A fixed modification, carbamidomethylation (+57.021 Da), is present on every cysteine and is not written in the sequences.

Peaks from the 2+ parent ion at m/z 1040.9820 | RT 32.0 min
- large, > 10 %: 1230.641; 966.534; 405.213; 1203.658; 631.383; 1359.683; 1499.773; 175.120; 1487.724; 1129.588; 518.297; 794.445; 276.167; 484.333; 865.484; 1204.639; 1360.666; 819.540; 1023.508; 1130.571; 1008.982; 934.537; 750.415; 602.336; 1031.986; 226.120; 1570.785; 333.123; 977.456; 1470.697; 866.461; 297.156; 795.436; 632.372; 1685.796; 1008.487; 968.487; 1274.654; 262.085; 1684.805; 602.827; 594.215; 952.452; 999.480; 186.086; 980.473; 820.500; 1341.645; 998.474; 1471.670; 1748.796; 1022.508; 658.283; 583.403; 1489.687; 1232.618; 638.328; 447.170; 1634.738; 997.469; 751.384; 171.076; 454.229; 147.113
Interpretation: NAM(+15.99)NM(+15.99)QETYTAYLIETR, firm
Mods: oxidation on M3 and oxidation on M5
Theoretical neutral mass: 2079.9241 Da
Intensity explained: 46%
Backbone bonds with an ion: 15 of 16
Observed mass: 2079.949 Da
Matched peaks: 175.12 (y1); 276.17 (y2); 405.21 (y3); 518.30 (y4); 631.38 (y5); 794.45 (y6); 865.48 (y7); 966.53 (y8); 1129.59 (y9); 1230.64 (y10); 1359.68 (y11); 1487.72 (y12); 1748.80 (y14); 186.09 (b2); 333.12 (b3); 447.17 (b4); 1341.65 (y11-H2O); 1470.70 (y12-NH3); 1570.79 (y13-CH4SO); 262.09 (internal M(+15.99)N)

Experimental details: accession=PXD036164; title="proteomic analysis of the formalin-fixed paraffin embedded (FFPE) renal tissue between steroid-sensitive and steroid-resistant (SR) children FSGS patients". Biological source: Homo sapiens. Conditions of this sample: material: kidney biopsy, formalin-fixed paraffin-embedded; clinical group: focal segmental glomerulosclerosis (children). enzyme=trypsin. Fragment spectra were generated by HCD and measured on Q Exactive HF.